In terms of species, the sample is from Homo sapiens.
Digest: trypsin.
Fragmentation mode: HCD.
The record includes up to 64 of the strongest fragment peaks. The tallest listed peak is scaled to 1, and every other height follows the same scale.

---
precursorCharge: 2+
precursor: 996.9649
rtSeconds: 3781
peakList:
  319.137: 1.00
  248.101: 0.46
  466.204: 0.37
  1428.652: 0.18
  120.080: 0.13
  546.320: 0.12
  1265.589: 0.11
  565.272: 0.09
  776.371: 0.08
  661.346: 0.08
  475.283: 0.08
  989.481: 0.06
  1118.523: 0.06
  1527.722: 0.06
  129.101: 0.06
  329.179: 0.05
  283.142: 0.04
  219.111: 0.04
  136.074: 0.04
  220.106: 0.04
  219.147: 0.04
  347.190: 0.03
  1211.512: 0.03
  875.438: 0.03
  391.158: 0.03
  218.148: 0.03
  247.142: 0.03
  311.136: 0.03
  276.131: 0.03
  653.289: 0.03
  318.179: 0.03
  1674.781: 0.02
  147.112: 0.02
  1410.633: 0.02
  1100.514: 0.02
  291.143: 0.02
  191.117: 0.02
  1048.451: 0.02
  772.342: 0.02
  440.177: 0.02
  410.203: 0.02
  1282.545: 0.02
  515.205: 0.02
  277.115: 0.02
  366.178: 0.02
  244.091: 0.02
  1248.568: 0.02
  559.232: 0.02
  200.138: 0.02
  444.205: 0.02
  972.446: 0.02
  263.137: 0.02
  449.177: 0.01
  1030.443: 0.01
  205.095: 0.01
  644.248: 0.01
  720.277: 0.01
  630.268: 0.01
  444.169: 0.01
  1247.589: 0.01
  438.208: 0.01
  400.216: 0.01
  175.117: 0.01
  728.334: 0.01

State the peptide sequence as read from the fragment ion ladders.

In neutral form, the 2+ precursor at m/z 996.9649 has a mass of 1991.915 Da.

We read the y series from the C-terminus, starting from water plus a proton (19.018):
y1 147.112: +128.094 = K
y2 218.148: +71.036 = A
y3 347.190: +129.042 = E
y4 475.283: +128.093 = K
y5 546.320: +71.037 = A
y6 661.346: +115.026 = D
y7 776.371: +115.025 = D
y8 875.438: +99.067 = V
y9 989.481: +114.043 = N
y10 1118.523: +129.042 = E
y11 1265.589: +147.066 = F
y12 1428.652: +163.063 = Y
y13 1527.722: +99.070 = V
y14 1674.781: +147.059 = F
Mass difference, last y ion to MH+: 318.14 = a gap of unknown composition

b fragments, read from the N-terminus, starting with one proton (1.007):
b? 248.101: +247.094 = a gap of unknown composition
b? 319.137: +71.036 = A
b? 466.204: +147.067 = F
b? 565.272: +99.068 = V
b? 728.334: +163.062 = Y

That gives <gap 247.094>AFVYFENVDDAKEAK; these steps do not settle the rest.

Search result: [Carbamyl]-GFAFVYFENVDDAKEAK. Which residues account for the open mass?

[Carbamyl]-GF accounts for the 247.094 gap (calc. 247.096).
The whole peptide comes to 1991.927 Da, against 1991.915 measured.

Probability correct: 0.90
Peak identities: [(120.080, "immonium F"), (129.101, "y1-H2O"), (136.074, "immonium Y"), (147.112, "y1"), (191.117, "int. FA-CO"), (200.138, "y2-H2O"), (218.148, "y2"), (219.111, "int. FA"), (219.147, "int. FV-CO"), (220.106, "a2"), (244.091, "int. EN"), (247.142, "int. FV"), (248.101, "b2"), (263.137, "int. VY"), (277.115, "int. FE"), (283.142, "int. YF-CO"), (291.143, "a3"), (311.136, "int. YF"), (318.179, "int. AFV"), (319.137, "b3"), (329.179, "y3-H2O"), (347.190, "y3"), (366.178, "int. FAF"), (391.158, "int. FEN"), (400.216, "int. AKEA"), (410.203, "int. FVY"), (438.208, "a4"), (440.177, "int. YFE"), (444.169, "int. NVDD"), (444.205, "int. DAKE"), (466.204, "b4"), (475.283, "y4"), (546.320, "y5"), (565.272, "b5"), (661.346, "y6"), (728.334, "b6"), (776.371, "y7"), (875.438, "y8"), (972.446, "y9-NH3"), (989.481, "y9"), (1100.514, "y10-H2O"), (1118.523, "y10"), (1247.589, "y11-H2O"), (1248.568, "y11-NH3"), (1265.589, "y11"), (1410.633, "y12-H2O"), (1428.652, "y12"), (1527.722, "y13"), (1674.781, "y14")]